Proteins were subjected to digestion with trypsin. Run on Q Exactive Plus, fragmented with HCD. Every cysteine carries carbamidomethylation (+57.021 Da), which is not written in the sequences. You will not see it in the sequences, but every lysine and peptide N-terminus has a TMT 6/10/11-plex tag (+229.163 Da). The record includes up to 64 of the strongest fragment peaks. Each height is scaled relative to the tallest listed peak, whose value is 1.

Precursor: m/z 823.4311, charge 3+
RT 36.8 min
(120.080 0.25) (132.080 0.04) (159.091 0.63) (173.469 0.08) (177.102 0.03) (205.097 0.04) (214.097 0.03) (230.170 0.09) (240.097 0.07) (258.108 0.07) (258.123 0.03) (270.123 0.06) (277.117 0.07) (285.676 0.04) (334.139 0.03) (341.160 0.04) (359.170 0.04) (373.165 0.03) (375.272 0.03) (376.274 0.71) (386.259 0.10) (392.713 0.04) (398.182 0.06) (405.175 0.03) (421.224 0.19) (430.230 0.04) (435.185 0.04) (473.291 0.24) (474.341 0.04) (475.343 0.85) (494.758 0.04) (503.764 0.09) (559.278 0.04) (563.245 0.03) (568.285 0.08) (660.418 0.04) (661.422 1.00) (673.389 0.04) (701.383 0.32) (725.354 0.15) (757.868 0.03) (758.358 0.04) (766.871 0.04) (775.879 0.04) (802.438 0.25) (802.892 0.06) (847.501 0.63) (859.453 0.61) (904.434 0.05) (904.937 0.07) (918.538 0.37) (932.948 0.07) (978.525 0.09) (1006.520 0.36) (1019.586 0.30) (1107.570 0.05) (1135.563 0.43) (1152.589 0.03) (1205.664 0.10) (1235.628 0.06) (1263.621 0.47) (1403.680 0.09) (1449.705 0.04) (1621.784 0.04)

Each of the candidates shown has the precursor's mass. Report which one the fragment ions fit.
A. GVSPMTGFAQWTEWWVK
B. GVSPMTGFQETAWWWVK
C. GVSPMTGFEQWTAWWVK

C fits best. In terms of matched b and y ions, the counts are 11 for A, 13 for B and 17 for C.

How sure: 0.99
Explained peaks: y3+ 661.422; y2+ 475.343; y1+ 376.274; y4+ 847.501; Imm-W 159.091; b7+ 859.453; b10+ 1263.621; b9+ 1135.563; y5+ 918.538; b8+ 1006.520; b5+ 701.383; y6+ 1019.586; b6+ 802.438; Imm-F 120.080; b3+ 473.291; y7+ 1205.664; b2+ 386.259; a8+ 978.525; cleaved tag 230.170; int EQ 258.108; int EQ-H2O 240.097; int FE 277.117; a10+ 1235.628; a9+ 1107.570; int WTA-H2O 341.160; int GF 205.097; int WTA 359.170; b13+ 1621.784; a5+ 673.389; b11+ 1449.705; int TGFE 435.185; int GFE 334.139; int AW 258.123; int GF-CO 177.102; int FEQ 405.175; int WW 373.165